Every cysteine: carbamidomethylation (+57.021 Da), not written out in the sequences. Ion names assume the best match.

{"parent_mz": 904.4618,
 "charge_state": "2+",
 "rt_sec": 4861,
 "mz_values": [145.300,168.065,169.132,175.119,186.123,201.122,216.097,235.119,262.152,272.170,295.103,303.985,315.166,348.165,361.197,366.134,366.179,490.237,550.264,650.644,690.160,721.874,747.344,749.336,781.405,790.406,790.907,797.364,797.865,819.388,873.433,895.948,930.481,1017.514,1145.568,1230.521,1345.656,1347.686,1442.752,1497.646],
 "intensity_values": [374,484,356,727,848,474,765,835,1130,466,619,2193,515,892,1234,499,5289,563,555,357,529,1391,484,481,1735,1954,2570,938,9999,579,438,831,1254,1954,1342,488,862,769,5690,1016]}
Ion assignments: {"y1": 175.119, "a2": 201.122, "int(QS)": 216.097, "int(HP)": 235.119, "b3-H2O": 348.165, "y2": 361.197, "b3": 366.179, "y3": 490.237, "b5": 550.264, "y12++": 721.874, "y13-H2O++": 781.405, "y13++": 790.406, "y13++ iso1": 790.907, "p-NH3++": 895.948, "y7": 930.481, "y8": 1017.514, "y9": 1145.568, "y12": 1442.752}
Proposed peptides: {"VEHPSLQSPIMVEWR": "99%"}
PTMs: none
Calculated mass: 1806.9087 Da
Explained intensity: 55%
Cleavages seen: 9 of 14
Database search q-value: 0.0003
Residues the ladder does not order: V1-E2, P4-S5, P9-V12

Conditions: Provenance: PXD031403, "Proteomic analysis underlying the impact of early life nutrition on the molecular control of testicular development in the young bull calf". Species of origin: Bos taurus. Sample conditions: material: testes parenchyma. Protease: trypsin. Which instrument and fragmentation? Q Exactive and HCD.